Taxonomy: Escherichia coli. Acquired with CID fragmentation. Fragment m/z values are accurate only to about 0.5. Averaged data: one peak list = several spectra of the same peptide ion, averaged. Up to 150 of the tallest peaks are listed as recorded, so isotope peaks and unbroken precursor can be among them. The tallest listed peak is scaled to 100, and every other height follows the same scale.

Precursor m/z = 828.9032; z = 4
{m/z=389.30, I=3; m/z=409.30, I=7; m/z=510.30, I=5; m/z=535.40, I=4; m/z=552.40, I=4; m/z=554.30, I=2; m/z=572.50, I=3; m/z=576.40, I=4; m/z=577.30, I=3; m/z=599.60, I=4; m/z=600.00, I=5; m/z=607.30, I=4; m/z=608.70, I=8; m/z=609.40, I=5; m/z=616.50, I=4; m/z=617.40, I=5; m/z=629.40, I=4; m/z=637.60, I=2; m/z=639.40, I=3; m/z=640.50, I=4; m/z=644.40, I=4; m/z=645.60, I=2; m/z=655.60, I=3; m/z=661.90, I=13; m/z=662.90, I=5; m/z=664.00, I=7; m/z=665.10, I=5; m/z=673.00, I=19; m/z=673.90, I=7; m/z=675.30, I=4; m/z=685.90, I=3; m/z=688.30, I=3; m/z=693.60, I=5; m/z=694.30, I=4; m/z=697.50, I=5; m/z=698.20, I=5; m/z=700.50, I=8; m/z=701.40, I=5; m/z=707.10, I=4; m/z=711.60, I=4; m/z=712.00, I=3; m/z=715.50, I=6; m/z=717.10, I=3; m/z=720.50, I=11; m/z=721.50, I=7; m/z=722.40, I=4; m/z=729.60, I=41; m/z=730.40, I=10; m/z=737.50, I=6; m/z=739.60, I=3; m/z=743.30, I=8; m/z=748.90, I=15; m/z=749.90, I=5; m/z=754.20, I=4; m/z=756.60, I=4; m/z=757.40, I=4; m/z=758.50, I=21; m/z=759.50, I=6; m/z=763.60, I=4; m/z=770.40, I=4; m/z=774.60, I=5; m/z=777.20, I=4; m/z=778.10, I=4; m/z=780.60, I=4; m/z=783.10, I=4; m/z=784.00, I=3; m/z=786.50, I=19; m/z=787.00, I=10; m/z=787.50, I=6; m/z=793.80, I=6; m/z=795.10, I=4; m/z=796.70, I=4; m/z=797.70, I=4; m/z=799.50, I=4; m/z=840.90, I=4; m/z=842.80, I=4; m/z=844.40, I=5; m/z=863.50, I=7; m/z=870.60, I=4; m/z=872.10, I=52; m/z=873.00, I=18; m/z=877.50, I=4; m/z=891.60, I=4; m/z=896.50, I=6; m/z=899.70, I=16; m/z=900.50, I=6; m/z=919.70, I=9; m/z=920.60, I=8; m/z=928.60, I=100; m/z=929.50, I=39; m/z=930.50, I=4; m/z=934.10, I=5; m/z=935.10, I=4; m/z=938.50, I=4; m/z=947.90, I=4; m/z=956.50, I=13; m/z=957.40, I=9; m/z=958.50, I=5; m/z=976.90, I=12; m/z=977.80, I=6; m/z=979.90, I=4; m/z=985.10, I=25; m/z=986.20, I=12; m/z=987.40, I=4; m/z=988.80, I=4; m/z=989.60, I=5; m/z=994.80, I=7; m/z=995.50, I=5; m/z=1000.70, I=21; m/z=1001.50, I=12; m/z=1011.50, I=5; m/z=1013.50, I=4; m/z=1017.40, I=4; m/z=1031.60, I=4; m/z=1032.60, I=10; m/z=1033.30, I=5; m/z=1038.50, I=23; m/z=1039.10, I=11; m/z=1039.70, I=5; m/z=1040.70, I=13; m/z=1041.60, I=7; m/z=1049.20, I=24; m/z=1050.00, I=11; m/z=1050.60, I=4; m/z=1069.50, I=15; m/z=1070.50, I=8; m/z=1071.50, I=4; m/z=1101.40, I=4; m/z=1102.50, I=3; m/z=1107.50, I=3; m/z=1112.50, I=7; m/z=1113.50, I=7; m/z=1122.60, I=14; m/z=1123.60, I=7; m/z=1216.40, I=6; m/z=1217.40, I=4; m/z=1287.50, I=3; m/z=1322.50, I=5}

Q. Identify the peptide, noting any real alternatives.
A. SLIAGHM(+15.99)TEIM(+15.99)QLLNLDLADDSLM(+15.99)ETPHR
Chance of being right: 99%
Runners-up: none close

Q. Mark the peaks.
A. 928.60 y16²⁺; 872.10 y15²⁺; 729.60 b13²⁺; 985.10 y17²⁺; 1049.20 y18²⁺ or b19²⁺; 1038.50 y27³⁺; 758.50 y13²⁺; 1000.70 y26³⁺; 673.00 b12²⁺; 899.70 b16²⁺ or y7; 748.90 y19³⁺; 1069.50 b10; 1122.60 y19²⁺; 956.50 b9; 976.90 y25³⁺ or y17-NH3²⁺; 919.70 y16-H2O²⁺; 957.40 b9 M+1; 1070.50 b10 M+1; 608.70 b11²⁺ or y10²⁺; 409.30 y3; 510.30 y4; 639.40 y5